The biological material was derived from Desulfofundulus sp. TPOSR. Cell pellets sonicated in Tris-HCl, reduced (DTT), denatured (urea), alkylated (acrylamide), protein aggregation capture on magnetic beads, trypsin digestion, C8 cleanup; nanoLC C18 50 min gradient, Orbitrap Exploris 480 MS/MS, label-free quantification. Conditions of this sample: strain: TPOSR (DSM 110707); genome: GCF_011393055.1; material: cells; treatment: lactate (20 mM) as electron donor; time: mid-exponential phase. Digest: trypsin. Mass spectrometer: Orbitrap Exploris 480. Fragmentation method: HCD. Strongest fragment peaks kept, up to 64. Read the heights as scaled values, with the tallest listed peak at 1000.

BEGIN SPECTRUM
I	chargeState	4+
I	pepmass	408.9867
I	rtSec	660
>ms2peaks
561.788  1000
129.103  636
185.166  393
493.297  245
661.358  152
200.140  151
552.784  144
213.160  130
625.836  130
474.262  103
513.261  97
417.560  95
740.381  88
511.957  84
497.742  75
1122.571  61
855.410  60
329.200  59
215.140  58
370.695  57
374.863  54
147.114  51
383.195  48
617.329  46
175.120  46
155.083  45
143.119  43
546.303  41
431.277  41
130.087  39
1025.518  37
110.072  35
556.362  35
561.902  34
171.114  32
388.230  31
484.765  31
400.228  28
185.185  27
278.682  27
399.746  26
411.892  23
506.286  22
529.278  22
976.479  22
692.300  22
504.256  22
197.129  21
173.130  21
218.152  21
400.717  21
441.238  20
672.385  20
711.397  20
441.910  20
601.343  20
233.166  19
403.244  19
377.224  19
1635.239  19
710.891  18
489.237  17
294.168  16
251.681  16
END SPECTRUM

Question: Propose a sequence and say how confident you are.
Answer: VLVAKPGLDGHDRGAK
Confidence: very strong
Next best: none

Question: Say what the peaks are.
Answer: immonium H (110.072) | y1-H2O (129.103) | y1-NH3 (130.087) | int(VA-CO) (143.119) | y1 (147.114) | int(PG) (155.083) | int(VA) (171.114) | a2 (185.166) | y2-H2O (200.140) | b2 (213.160) | y2 (218.152) | y7++ (370.695) | y11+++ (374.863) | int(PGLD) (383.195) | y12+++ (417.560) | y4 (431.277) | y13+++ (441.238) | y14+++ (474.262) | y10-H2O++ (504.256) | y15+++ (511.957) | y10++ (513.261) | y5-NH3 (529.278) | y5 (546.303) | y11-H2O++ (552.784) | y11++ (561.788) | y12-NH3++ (617.329) | y12++ (625.836) | y13++ (661.358) | y14++ (710.891) | y14++ isotope (711.397) | y7 (740.381) | y8 (855.410) | y10 (1025.518) | y11 (1122.571)

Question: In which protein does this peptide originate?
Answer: Methylmalonyl-CoA mutase (GFC01_09010, A0A6N7IQV1, Desulfofundulus thermobenzoicus), residues 8 to 23; number of other genes with the same peptide: 1.

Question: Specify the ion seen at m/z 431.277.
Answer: That's y4 at m/z 431.277, in other words the last 4 residues (RGAK), charge 1+.

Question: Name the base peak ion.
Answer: m/z 561.788 is assigned as y11++, that is, the last 11 residues (PGLDGHDRGAK), charge 2+.